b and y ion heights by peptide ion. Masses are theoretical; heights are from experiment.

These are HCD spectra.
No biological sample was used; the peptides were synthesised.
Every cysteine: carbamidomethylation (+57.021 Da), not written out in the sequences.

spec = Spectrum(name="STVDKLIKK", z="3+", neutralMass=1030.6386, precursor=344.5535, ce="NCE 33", peakList=[(147.113,831,"y1"),(189.087,324,"b2"),(251.192,28,"y4++"),(275.208,1000,"y2"),(315.239,183,"y5++"),(372.753,338,"y6++"),(388.292,535,"y3"),(403.182,14,"b4"),(422.287,225,"y7++"),(472.811,42,"y8++"),(501.376,634,"y4"),(629.471,352,"y5"),(644.361,28,"b6"),(744.498,676,"y6"),(843.566,28,"y7")])

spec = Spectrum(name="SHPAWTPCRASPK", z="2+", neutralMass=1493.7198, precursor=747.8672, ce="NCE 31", peakList=[(147.113,130,"y1"),(225.098,910,"b2"),(244.166,110,"y2"),(322.151,40,"b3"),(393.188,100,"b4"),(551.777,60,"y9++"),(579.267,50,"b5"),(626.288,30,"b11++"),(635.822,1000,"y11++"),(680.315,40,"b6"),(704.351,60,"y12++"),(815.419,250,"y7"),(916.467,150,"y8"),(1102.546,160,"y9"),(1173.583,90,"y10"),(1251.569,50,"b11"),(1270.636,910,"y11")])

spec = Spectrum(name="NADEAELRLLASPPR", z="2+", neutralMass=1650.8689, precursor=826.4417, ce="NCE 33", peakList=[(175.119,90,"y1"),(186.087,100,"b2"),(272.172,30,"y2"),(301.114,30,"b3"),(369.224,210,"y3"),(430.157,40,"b4"),(450.215,20,"b8++"),(455.285,20,"y8++"),(456.257,110,"y4"),(501.194,20,"b5"),(506.757,20,"b9++"),(511.827,410,"y9++"),(527.294,120,"y5"),(563.299,10,"b10++"),(576.348,20,"y10++"),(611.867,280,"y11++"),(630.237,40,"b6"),(640.378,100,"y6"),(676.388,1000,"y12++"),(733.902,90,"y13++"),(743.321,20,"b7"),(753.462,140,"y7"),(769.420,30,"y14++"),(899.422,50,"b8"),(1012.506,20,"b9"),(1125.590,40,"b10"),(1196.627,70,"b11"),(1283.659,210,"b12"),(1477.765,20,"b14")])

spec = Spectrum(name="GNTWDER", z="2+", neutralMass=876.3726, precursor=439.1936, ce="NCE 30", peakList=[(172.072,310,"b2"),(175.119,270,"y1"),(273.119,80,"b3"),(303.138,30,"y4++"),(304.162,1000,"y2"),(353.661,60,"y5++"),(419.188,790,"y3"),(605.268,610,"y4"),(706.315,460,"y5")])